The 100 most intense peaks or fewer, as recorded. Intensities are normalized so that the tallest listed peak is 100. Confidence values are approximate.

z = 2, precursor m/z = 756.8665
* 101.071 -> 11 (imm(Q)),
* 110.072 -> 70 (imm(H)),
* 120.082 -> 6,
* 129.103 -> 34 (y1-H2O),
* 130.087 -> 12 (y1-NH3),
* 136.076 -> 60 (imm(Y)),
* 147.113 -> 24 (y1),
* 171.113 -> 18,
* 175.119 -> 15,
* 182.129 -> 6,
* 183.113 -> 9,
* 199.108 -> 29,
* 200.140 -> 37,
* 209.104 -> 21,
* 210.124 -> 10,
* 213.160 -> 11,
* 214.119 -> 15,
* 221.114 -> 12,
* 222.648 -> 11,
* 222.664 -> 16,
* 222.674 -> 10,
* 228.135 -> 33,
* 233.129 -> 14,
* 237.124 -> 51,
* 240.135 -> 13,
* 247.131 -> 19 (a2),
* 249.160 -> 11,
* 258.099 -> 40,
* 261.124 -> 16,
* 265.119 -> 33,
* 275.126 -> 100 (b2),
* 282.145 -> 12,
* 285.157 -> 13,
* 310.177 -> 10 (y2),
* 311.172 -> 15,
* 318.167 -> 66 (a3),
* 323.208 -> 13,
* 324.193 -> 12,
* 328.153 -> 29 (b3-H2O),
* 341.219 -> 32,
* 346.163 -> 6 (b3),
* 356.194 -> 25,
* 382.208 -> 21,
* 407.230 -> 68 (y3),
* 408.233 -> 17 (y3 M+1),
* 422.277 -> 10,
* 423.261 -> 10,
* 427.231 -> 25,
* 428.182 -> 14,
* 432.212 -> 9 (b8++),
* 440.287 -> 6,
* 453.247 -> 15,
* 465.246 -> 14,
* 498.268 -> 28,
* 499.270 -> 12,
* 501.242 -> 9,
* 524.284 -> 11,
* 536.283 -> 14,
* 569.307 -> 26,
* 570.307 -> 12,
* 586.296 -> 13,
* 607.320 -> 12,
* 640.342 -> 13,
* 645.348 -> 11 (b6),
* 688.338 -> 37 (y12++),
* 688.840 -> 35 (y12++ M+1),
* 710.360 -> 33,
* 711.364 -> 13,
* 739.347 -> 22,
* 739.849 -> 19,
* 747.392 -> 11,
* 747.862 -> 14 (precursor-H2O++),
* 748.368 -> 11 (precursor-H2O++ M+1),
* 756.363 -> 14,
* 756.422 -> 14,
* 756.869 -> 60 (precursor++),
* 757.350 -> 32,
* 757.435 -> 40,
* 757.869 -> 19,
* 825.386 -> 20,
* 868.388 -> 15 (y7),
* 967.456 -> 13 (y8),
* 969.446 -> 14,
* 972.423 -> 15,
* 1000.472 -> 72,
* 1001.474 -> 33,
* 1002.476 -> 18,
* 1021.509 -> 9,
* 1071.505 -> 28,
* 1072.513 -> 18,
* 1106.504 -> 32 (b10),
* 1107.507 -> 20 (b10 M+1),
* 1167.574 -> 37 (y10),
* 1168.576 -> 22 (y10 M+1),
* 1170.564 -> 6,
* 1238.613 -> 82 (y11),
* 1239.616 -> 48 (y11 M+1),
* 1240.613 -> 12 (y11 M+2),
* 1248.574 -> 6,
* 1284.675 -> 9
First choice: HHASLVMSQDPYK (0.99)
Modifications: none
Calculated mass: 1511.7191 Da
Precursor mass error: -0.4 ppm
Matched intensity: 43%
Bond coverage: 9 of 12
Source protein: Guanine nucleotide-binding protein subunit alpha-15 (GNA15, P30679)
Precursor neutral mass: 1511.718 Da
Likely interfering peptide: TYYLM[Oxidation]DPSGNAHK (2+), giving b2 265.119, b3 428.182, y7 710.360, y8 825.386, y9 972.423, y11 1248.574

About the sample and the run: The specimen is from Homo sapiens. Experimental condition: material: bladder tissue; method: LC-MS/MS, Q Exactive HF. Proteolysis was carried out with trypsin. Precursor fragmentation: HCD.